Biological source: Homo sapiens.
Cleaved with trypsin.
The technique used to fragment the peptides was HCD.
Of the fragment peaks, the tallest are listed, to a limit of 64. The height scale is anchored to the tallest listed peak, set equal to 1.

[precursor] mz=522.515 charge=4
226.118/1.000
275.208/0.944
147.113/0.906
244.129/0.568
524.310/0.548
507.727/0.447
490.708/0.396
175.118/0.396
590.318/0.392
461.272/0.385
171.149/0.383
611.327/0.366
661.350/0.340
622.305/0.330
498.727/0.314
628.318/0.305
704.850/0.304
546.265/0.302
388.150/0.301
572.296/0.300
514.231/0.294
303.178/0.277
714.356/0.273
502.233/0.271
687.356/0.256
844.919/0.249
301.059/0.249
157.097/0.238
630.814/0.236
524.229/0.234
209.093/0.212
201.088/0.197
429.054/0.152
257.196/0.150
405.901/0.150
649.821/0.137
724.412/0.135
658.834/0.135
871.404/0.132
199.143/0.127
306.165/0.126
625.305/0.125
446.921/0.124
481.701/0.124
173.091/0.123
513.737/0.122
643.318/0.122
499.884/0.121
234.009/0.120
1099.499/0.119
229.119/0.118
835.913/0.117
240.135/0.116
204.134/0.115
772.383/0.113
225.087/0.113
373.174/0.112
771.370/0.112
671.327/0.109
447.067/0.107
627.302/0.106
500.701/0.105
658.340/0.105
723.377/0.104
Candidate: (carb)-LDKENAIDRAEQAEADKK, 50% or (carb)-LDKENALDRAEQAEADKK, 50%
Leucine and isoleucine cannot be told apart here.
Fragment assignments, assuming the first:
  275.208 y2
  147.113 y1
  244.129 a2
  590.318 y5
  461.272 y4
  661.350 y6
  622.305 y11-NH3^2
  704.850 b12-H2O^2
  714.356 y13-NH3^2
  687.356 y12^2
  157.097 b1
  630.814 y11^2
  257.196 y2-H2O
  649.821 b11^2
  772.383 y7-NH3
  373.174 int DKE